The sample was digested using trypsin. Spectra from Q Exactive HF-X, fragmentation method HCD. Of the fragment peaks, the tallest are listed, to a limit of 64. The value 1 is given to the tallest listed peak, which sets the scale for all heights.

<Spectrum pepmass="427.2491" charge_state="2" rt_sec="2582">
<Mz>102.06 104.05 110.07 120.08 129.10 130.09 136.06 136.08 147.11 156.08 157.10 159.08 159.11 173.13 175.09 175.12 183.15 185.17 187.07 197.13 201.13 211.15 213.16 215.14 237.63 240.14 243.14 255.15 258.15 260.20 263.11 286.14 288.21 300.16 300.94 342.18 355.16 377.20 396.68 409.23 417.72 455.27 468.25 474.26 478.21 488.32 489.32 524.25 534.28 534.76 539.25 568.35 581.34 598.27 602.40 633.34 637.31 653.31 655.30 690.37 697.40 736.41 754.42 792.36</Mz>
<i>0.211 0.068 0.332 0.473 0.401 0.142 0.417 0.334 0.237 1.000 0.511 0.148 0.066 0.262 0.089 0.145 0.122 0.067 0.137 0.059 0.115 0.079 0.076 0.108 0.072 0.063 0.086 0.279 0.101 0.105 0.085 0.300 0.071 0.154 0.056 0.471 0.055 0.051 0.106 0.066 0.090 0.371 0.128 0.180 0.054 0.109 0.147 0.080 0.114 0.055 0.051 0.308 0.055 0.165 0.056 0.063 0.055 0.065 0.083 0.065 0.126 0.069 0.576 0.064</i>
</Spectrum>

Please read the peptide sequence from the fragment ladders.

In neutral form, the 2+ precursor at m/z 427.2491 has a mass of 852.484 Da.

Reading from the C-terminal end, the y series starts at water plus a proton (19.018):
y1 156.08: +137.06 = H
y2 255.15: +99.07 = V
y3 342.18: +87.03 = S
y4 455.27: +113.09 = L/I
y5 568.35: +113.08 = L/I
y6 697.40: +129.05 = E
y7 754.42: +57.02 = G
How far from the last y ion to MH+? 99.07 = V

b-ion series, N-terminus onward, starting at 1.007 (a proton):
b ion 157.10: +156.09 = a mass that would fit R, or G + V
b ion 286.14: +129.04 = E

The matched peptide is VGELLSVH, calculated mass 852.471 Da. The masses do not tell L from I, so that choice is not read from the ladders.

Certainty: very strong, 99%
Assigned peaks: 156.08 (y1), 754.42 (y7), 157.10 (b2), 342.18 (y3), 129.10 (a2), 455.27 (y4), 110.07 (immonium H), 568.35 (y5), 286.14 (b3), 255.15 (y2), 173.13 (int. LS-28), 102.06 (immonium E), 300.16 (int. GEL), 159.08 (int. GE-28), 187.07 (int. GE), 697.40 (y6), 201.13 (int. LS), 215.14 (int. EL-28), 258.15 (a3), 243.14 (int. EL), 736.41 (y7-18), 581.34 (b6-18)